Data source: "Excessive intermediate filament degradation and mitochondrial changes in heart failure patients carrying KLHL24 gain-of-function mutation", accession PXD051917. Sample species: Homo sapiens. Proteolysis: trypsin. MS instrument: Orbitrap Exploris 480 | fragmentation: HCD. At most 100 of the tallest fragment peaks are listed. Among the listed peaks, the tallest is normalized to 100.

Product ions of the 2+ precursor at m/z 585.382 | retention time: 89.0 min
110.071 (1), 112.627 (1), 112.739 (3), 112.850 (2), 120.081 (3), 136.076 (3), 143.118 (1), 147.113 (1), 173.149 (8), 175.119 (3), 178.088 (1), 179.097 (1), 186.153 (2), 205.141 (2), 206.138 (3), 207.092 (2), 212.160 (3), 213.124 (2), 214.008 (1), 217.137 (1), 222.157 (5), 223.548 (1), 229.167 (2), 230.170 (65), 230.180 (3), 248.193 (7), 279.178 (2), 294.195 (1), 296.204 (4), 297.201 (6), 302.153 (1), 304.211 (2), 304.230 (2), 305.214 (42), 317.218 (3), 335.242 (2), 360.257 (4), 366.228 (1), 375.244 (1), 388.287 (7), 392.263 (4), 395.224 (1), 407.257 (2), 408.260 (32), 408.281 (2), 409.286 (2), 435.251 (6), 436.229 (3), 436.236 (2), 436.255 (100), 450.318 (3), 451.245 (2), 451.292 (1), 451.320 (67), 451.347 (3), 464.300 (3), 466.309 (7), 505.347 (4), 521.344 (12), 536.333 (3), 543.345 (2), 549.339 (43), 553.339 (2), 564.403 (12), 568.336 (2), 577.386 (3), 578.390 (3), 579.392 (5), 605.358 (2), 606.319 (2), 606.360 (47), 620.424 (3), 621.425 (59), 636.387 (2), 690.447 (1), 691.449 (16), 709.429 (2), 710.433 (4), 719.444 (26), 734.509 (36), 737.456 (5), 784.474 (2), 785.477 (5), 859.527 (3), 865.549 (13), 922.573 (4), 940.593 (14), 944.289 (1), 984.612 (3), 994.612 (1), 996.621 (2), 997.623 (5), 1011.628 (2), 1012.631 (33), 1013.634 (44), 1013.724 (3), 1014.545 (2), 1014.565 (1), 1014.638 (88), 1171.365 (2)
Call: QPLPLGIK(tmtpro)
Probability correct: 0.80
Could also be: QPLPLGLK(tmtpro) (prob. 0.10)
I/L variants: identical fragment masses.
Identified fragments for the leading candidate: 305.214 (intact tag) | 408.260 (a4) | 436.255 (b4) | 451.320 (y1) | 521.344 (a5) | 549.339 (b5) | 564.403 (y2) | 606.360 (b6) | 621.425 (y3) | 691.449 (a7) | 719.444 (b7) | 734.509 (y4)